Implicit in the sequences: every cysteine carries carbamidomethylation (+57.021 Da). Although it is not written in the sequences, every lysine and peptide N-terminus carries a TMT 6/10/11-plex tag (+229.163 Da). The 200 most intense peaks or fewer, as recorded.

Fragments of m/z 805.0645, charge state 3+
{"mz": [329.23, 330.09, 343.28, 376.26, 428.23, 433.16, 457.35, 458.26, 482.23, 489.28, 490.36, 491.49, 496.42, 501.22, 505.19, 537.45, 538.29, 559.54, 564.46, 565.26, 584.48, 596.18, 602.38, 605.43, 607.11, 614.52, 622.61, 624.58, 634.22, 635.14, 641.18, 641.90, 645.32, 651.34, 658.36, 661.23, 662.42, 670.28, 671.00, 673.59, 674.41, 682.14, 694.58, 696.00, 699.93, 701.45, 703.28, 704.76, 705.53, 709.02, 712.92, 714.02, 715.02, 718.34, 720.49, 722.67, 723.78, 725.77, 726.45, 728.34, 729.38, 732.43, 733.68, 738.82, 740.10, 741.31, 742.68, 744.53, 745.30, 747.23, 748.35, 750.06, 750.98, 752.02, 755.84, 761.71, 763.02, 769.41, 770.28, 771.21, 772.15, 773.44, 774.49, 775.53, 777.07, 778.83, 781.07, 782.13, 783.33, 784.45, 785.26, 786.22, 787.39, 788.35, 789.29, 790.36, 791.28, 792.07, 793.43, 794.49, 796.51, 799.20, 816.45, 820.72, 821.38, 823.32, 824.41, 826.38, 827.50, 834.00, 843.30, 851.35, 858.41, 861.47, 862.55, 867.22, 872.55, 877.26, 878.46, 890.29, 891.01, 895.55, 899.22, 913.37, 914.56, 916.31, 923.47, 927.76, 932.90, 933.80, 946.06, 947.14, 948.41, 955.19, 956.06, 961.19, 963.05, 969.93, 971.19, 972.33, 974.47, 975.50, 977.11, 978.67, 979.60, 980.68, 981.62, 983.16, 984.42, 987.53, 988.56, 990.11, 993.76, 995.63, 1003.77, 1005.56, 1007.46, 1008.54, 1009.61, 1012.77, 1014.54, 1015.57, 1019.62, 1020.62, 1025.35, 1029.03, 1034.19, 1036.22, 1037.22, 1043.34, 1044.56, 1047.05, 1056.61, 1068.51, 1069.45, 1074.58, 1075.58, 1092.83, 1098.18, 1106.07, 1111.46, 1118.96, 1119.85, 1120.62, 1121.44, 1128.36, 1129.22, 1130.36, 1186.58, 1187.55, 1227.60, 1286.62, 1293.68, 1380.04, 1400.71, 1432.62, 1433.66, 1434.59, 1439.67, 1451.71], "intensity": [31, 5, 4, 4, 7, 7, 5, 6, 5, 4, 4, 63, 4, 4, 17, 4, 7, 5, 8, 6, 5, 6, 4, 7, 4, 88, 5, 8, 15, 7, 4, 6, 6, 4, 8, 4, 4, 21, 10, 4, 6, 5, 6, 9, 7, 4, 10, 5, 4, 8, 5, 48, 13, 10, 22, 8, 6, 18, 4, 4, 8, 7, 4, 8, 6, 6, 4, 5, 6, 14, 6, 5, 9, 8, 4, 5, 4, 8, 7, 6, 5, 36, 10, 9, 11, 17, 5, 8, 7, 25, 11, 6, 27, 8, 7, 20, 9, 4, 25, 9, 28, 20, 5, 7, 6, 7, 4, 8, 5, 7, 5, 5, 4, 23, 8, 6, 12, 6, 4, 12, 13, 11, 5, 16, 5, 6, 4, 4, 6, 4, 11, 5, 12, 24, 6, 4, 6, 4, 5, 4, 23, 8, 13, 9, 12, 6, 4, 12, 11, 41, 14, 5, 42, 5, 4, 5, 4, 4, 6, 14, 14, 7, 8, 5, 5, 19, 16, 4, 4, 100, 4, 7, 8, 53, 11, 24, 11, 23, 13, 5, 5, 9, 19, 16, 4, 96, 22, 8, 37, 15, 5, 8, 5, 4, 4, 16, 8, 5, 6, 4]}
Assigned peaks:
329.23 y3
428.23 y4
826.38 y7
913.37 y8
1014.54 y9
564.46 y10^2+
670.28 y12^2+
714.02 y13^2+
978.67 y18^2+
343.28 b1
458.26 b2
658.36 b4
773.44 b5
872.55 b6
987.53 b7
1074.58 b8
1286.62 b10
750.98 b12^2+
993.76 b16^2+
1043.34 b17^2+
1034.19 b17-H2O^2+
799.20 parent-H2O^3+
774.49 b5 isotope
827.50 y7 isotope
914.56 y8 isotope
988.56 b7 isotope
1015.57 y9 isotope
1075.58 b8 isotope
Ranked matches:
- LDTVDVDSPDLTSTCHVPGR: confident, 99%
Modifications: only the fixed ones; Formula: C98[13C]4H166N27[15N]O37S; Calculated monoisotopic mass: 2412.1794 Da; Intensity explained: 24%; Taxon: Rattus norvegicus; Observed mass: 2412.172 Da; Stretches of unproven order: T3-V4, P9-D10, T14-H16, P18-R20

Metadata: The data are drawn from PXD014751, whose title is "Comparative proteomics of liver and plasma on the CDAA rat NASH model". The origin of the sample is Rattus norvegicus. Protease for the digest: trypsin. Recorded with CID fragmentation (instrument: Orbitrap Fusion Lumos). Fragment masses are of low resolution, good to about 0.5 m/z.